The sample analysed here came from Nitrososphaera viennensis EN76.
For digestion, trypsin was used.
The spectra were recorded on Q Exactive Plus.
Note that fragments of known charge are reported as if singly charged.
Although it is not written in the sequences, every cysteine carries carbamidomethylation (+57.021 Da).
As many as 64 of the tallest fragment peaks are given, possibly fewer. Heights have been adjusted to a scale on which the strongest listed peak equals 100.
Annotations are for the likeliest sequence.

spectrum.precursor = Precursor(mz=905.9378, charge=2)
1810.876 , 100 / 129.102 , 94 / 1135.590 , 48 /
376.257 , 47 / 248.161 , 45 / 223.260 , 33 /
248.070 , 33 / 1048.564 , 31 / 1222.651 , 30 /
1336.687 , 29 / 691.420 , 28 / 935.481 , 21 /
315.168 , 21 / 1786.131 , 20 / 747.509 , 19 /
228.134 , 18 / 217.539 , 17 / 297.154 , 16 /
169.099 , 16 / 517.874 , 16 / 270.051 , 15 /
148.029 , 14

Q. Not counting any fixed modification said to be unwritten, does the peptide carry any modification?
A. No, none.

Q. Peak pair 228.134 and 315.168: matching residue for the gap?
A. Gap of 87.034 observed, consistent with residue mass 87.032 for serine (S).

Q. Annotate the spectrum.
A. 248.161 -> y2 +TK; 376.257 -> y3 +K; 691.420 -> y6 +AML; 935.481 -> y8 +ED; 1048.564 -> y9 +L; 1135.590 -> y10 +S; 1222.651 -> y11 +S; 1336.687 -> y12 +N; 228.134 -> b3 +AGV; 315.168 -> b4 +S; 129.102 -> y1-18; 297.154 -> b4-18; 1810.876 -> prec; 248.070 -> SC internal

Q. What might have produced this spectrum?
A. AGVSCNSSLEDAMLKTK
Certainty: 0.99

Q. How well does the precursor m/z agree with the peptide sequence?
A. +0.5 ppm, based on a calculated m/z of 905.9373.

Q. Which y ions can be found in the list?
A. y2, y3, y6, y8, y9, y10, y11 and y12.

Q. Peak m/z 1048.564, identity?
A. What appears at m/z 1048.564 is y9, namely the last 9 residues (LEDAMLKTK), charge 1+.

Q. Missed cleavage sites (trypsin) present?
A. 1, C-terminal to K15.